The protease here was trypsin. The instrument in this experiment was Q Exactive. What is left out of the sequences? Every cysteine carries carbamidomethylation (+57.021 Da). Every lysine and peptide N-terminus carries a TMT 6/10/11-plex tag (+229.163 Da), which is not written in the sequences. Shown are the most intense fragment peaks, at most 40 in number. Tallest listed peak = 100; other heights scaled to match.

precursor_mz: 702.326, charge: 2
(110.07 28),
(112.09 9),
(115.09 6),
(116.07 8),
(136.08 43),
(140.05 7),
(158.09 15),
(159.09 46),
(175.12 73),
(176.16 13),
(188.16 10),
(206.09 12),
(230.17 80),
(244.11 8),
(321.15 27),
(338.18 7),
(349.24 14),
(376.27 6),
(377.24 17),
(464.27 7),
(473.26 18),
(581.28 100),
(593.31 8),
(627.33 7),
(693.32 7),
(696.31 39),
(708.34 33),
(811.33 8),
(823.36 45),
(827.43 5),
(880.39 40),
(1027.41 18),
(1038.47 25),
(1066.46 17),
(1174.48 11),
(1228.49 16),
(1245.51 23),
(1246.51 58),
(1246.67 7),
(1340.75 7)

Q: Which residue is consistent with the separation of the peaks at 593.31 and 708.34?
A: The step is 115.03; aspartate (D) has residue mass 115.03 and matches it.

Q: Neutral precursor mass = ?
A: 1402.637 Da. Working: subtract the proton mass 1.00728 from the m/z, then multiply by 2.

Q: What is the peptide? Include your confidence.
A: FSEDDGWYR [0.99]

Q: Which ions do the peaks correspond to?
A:
  112.09 imm. R-NH3
  136.08 imm. Y
  158.09 y1-NH3
  159.09 imm. W
  175.12 y1
  230.17 whole tag
  244.11 internal GW
  321.15 y2-NH3
  338.18 y2
  349.24 a1
  377.24 b1
  464.27 b2
  581.28 y4
  593.31 b3
  693.32 prec-H2O^2
  696.31 y5
  708.34 b4
  811.33 y6
  823.36 b5
  880.39 b6
  1027.41 y8
  1038.47 a7
  1066.46 b7

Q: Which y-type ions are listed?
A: y1, y2, y4, y5, y6 and y8.

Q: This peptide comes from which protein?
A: Tudor domain-containing protein (NEMVEDRAFT_v1g245679, A7SJJ0), residues 1113 to 1121.

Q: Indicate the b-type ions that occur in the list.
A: b1, b2, b3, b4, b5, b6 and b7.

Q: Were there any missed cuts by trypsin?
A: No.